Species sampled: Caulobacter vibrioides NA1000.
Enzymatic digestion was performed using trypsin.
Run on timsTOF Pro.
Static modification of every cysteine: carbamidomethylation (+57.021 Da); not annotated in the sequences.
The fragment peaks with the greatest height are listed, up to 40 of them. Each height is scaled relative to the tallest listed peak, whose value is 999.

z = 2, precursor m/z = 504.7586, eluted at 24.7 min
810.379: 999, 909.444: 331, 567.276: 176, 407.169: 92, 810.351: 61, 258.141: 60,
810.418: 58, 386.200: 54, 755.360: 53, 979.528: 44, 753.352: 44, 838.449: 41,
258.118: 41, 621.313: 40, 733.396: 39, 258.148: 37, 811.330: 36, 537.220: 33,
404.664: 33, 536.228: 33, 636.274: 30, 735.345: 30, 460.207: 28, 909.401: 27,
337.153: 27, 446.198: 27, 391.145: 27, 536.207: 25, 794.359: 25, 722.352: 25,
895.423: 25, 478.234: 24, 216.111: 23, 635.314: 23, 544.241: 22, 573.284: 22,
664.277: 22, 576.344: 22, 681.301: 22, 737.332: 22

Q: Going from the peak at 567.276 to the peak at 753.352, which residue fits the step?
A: Gap of 186.076 observed, consistent with residue mass 186.079 for tryptophan (W).

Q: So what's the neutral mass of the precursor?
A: In daltons, 1007.503, from (m/z − 1.00728) × 2.

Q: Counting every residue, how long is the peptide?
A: The peptide is 8 residues long.

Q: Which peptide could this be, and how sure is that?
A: VVGWYEQK (confidence 99%)

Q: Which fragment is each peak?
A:
| m/z | ion |
|---|---|
| 810.379 | y6 |
| 909.444 | y7 |
| 567.276 | y4 |
| 407.169 | int GWY |
| 386.200 | y3-H2O |
| 753.352 | y5 |
| 258.148 | y2-NH3 |
| 735.345 | y5-H2O |

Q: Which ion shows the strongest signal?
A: m/z 810.379, ion y6, the last 6 residues (GWYEQK), charge 1+.

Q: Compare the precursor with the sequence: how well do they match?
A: Calc. m/z 504.7611, error -4.9 ppm.

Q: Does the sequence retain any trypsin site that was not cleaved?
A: No, none.